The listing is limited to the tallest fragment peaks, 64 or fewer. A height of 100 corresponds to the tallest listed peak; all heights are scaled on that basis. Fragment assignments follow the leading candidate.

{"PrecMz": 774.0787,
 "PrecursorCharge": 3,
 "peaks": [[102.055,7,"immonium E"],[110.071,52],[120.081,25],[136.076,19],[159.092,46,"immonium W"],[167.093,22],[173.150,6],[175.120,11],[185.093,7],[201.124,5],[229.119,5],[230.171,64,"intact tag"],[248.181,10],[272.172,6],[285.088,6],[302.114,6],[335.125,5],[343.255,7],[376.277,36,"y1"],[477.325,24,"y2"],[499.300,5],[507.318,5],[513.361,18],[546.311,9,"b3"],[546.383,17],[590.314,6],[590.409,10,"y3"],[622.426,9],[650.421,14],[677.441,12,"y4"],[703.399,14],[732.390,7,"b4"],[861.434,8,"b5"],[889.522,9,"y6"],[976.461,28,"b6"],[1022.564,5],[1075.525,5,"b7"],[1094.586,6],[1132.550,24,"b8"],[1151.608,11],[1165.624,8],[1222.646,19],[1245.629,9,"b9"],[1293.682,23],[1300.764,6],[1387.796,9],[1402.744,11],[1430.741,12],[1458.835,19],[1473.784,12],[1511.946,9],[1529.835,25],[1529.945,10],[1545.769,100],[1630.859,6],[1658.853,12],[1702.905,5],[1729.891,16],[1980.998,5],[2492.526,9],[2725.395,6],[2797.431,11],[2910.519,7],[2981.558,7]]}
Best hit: (+229.16)-NTTWEDVGLWDPSLTK(+229.16) (prob. 99%)
Modified residues: a TMT 6/10/11-plex tag on the N-terminus and a TMT 6/10/11-plex tag on K16 | Calculated mass: 2319.2153 Da | Explained intensity: 31% | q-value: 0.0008 | Source protein: Activity-dependent neuroprotector homeobox protein (ADNP, Q9H2P0) | Protein's organism: Homo sapiens | Neutral mass: 2319.214 Da | Residues whose order the peaks leave open: N1-T3, D11-P12

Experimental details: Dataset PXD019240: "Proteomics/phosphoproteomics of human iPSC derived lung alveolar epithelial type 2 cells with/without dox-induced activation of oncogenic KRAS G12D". Species: Homo sapiens. Tryptic digestion, TMT 10-plex labelling of eight samples, pooling, basic reversed-phase HPLC into 12 fractions; each fraction analysed directly for proteome and after phosphopeptide enrichment; HCD on Q Exactive HF-X; MaxQuant/Andromeda peak lists. The sample: strain: iPSC line with NKX2-1 GFP and SFTPC tdTomato reporters; material: iPSC-derived alveolar epithelial type 2 cells; genotype: doxycycline-inducible KRAS G12D in AAVS1; extract: whole proteome; tmt mix: doxycycline vs vehicle. Peptides were produced with trypsin as the protease. Spectra from Q Exactive HF-X. Peaks come from MaxQuant's processed lists, in which most multiply charged fragments are given as 1+.